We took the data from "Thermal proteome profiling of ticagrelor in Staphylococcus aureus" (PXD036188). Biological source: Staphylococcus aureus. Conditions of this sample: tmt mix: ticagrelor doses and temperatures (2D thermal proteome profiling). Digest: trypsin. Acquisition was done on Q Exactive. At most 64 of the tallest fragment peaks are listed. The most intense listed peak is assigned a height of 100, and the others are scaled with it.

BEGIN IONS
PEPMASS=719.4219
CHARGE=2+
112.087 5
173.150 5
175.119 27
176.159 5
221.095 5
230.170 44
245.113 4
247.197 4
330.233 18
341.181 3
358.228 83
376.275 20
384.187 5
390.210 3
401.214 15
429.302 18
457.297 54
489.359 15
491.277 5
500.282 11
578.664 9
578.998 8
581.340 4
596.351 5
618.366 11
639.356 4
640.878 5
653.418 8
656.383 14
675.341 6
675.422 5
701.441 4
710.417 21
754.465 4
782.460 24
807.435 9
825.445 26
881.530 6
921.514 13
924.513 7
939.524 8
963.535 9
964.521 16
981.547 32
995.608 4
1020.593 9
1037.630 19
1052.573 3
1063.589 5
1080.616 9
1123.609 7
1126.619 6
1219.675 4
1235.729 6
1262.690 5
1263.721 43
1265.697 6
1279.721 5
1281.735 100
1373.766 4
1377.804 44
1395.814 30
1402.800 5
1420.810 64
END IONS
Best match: (+229.16)-QVPVEVRPER
Estimated confidence: 99%
Mods: a TMT 6/10/11-plex tag on the N-terminus | Error: -0.7 ppm | Bonds covered: 7 of 9 | Species: Staphylococcus aureus | Precursor neutral mass: 1436.829 Da | Residues whose order the peaks leave open: P3-V4, P8-E9
Labelled peaks: {"175.119": "y1", "401.214": "y3", "656.383": "y5", "981.547": "y8", "491.277": "y8++", "1080.616": "y9", "358.228": "b1", "457.297": "b2", "653.418": "b4", "782.460": "b5", "881.530": "b6", "1037.630": "b7", "1263.721": "b9", "384.187": "y3-NH3", "639.356": "y5-NH3", "963.535": "y8-H2O", "964.521": "y8-NH3", "1063.589": "y9-NH3", "330.233": "a1", "429.302": "a2", "754.465": "a5", "1235.729": "a9", "710.417": "prec-H2O++", "581.340": "int. PVEVR", "112.087": "immonium R-NH3", "230.170": "cleaved tag"}